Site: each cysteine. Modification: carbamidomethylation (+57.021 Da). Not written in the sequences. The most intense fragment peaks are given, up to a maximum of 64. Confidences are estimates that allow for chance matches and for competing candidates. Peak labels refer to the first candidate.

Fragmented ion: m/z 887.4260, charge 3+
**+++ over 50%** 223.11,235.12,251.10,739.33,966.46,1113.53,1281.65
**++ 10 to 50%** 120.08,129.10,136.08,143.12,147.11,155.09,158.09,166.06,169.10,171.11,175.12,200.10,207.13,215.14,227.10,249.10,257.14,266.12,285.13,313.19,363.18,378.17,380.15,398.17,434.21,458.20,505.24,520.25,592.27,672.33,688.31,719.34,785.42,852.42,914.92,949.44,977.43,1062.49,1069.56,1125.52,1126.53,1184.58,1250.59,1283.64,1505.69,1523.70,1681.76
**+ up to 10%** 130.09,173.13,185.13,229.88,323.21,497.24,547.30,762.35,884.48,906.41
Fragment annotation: 120.08 (immonium F), 143.12 (a2), 158.09 (y1-17), 171.11 (b2), 175.12 (y1), 185.13 (AL internal), 200.10 (QA internal), 207.13 (PH-28 internal), 235.12 (PH internal), 257.14 (HF-28 internal), 266.12 (HQ internal), 285.13 (HF internal), 313.19 (QAL internal), 363.18 (PHQ internal), 434.21 (PHQA internal), 505.24 (y5), 520.25 (b5), 547.30 (PHQAL internal), 592.27 (y6), 719.34 (b7), 739.33 (y7), 762.35 (y14^2), 852.42 (y8), 906.41 (y17-17^2), 914.92 (y17^2), 949.44 (y9-17), 966.46 (y9), 1062.49 (y20-17^2), 1113.53 (y10), 1126.53 (b22-18^2), 1250.59 (y11), 1505.69 (y14-18), 1523.70 (y14), 1681.76 (y16)
Proposed sequence: GLDPHQALFGTSGEHFNLFSGGSER (very high)
Molecular formula: C117H170N34O38; Monoisotopic mass: 2659.2415 Da; Bonds covered: 14 of 24; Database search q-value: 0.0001; Protein: G patch domain-containing protein 1 (GPATCH1, Q9BRR8); Taxon: Homo sapiens; Measured neutral mass: 2659.256 Da; Order not shown by the fragments: G1-L2, D3-H5, Q6-A7, G10-T11, S12-E14, G21-E24

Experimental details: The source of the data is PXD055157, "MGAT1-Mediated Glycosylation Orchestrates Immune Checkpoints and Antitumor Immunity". The sample was sourced from Homo sapiens. Sample conditions: strain: MDA-MB-468; material: cell lysate; extract: anti-Flag immunopurification, on-bead digest. Protease: trypsin. Recorded with HCD fragmentation (instrument: Q Exactive Plus).